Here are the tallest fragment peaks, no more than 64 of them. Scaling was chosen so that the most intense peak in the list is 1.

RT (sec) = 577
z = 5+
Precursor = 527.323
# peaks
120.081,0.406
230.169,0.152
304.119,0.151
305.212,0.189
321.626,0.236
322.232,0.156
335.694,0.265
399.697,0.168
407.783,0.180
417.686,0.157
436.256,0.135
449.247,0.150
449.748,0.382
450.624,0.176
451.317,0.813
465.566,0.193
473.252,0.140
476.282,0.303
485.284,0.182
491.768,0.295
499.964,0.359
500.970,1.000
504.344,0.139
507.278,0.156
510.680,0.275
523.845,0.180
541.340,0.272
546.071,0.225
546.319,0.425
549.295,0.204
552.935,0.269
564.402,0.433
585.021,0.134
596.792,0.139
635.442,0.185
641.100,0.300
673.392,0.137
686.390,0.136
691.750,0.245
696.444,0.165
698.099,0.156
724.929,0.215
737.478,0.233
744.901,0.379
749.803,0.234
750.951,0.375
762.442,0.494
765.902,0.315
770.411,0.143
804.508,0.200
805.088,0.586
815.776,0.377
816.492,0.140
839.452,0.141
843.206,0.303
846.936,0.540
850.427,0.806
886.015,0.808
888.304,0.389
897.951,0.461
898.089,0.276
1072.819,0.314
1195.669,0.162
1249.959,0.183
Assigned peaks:
  305.212 cleaved tag
  335.694 b3++
  449.748 b5++
  451.317 y1
  500.970 b8+++
  541.340 b2
  564.402 y2
  635.442 y3
  750.951 b8++
Suggested sequence: [TMTpro]-HVELDVAK[TMTpro]PDLTAALK[TMTpro]
Confidence: good, 85%
Next best: none in contention
Share of listed intensity explained: 21%; Bond coverage: 7 of 15; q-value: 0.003; Organism: Homo sapiens; Stretches of unproven order: H1-V2, L4-D5, V6-K8, P9-A13

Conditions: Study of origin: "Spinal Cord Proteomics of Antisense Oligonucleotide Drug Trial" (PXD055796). The sample derives from Homo sapiens. Experimental condition: run type: fraction series; material: spinal cord tissue; extract: high-pH reversed-phase peptide fraction; fraction: 23. Digestion of the proteins employed trypsin. Which instrument and fragmentation? Orbitrap Astral and HCD.